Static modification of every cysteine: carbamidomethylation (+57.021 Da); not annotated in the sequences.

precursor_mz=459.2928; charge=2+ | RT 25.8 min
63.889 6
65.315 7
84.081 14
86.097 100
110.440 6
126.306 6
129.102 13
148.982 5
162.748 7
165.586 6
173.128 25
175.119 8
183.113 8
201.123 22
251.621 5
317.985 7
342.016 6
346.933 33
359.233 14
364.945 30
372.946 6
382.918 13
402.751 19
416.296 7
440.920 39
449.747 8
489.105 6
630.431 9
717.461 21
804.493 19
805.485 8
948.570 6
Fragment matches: K-NH3 immonium = 84.081; L/I immonium = 86.097; y_1-H2O+ = 129.102; a_2+ = 173.128; b_2-H2O+ = 183.113; b_2+ = 201.123; y_6++ = 359.233; y_7++ = 402.751; y_3+ = 416.296; y_5+ = 630.431; y_6+ = 717.461; y_7+ = 804.493
Peptide matches:
1. ISSTIIRK	99%
Monoisotopic mass: 916.5706 Da
Precursor error: +0.5 ppm
Bond coverage: 4 of 7
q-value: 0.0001
Source protein: Serine protein kinase (BATR1942_02085, A0ABM5LUF4)
Protein's organism: Bacillus atrophaeus
Order taken from the database: T4-I5, I6-K8

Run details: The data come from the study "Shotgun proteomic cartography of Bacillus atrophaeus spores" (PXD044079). This one is from Bacillus atrophaeus ATCC 9372. Conditions of this sample: strain: ATCC 9372; material: spores; extract: SDS-PAGE single band, trypsin digest. Digestion was done with trypsin. Instrument used: Q Exactive HF.